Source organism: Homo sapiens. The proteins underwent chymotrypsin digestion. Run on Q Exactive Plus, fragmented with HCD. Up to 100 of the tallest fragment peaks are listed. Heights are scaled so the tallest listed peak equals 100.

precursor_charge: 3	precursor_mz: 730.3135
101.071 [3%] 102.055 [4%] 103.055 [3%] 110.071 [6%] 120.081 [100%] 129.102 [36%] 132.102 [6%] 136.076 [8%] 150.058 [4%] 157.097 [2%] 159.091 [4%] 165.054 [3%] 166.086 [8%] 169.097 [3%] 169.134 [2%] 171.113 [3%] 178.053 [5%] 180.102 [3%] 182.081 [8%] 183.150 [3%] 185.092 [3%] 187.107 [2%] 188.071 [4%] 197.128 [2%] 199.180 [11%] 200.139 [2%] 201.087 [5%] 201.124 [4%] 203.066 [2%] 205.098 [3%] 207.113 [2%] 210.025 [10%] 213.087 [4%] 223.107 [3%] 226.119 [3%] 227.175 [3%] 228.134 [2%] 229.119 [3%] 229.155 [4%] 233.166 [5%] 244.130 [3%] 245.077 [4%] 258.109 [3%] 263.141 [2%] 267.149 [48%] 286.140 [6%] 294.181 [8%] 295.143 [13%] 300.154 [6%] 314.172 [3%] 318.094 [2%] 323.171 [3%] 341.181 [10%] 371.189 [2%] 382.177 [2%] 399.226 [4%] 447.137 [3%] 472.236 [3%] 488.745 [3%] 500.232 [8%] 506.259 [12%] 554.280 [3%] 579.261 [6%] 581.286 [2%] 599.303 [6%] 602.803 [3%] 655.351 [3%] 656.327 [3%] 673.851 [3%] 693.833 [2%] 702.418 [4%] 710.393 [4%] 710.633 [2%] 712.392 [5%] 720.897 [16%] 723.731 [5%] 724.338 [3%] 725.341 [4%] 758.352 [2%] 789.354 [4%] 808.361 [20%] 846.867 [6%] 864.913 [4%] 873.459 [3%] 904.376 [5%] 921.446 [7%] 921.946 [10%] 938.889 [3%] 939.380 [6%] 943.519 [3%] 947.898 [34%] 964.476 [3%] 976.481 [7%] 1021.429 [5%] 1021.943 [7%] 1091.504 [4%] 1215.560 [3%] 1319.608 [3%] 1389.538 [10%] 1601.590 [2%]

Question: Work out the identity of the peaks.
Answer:
101.071,Q immonium
102.055,E immonium
120.081,F immonium
166.086,y1+
185.092,int. PD-CO
201.124,int. DL-CO
203.066,int. SD
213.087,int. PD
226.119,int. QP
229.119,int. DL
244.130,int. DK
245.077,int. DE
267.149,a2+
294.181,y2+
295.143,b2+
318.094,int. SDD
341.181,int. PDK
382.177,b3+
447.137,int. SDDE
488.745,y8++
506.259,y4+
602.803,y10++
789.354,y13++
846.867,y14++
904.376,y15++
938.889,y16-H2O++
939.380,b16-H2O++
947.898,y16++
976.481,y8+
1021.429,y17++
1091.504,y9+
1319.608,y11+

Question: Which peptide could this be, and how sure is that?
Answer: FFSDDEEDLDERGQPDKF
Assignment confidence: confident, 99%

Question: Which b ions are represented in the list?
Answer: b2 and b3.

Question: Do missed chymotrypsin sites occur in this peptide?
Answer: 3 missed, following F1, F2 and L9.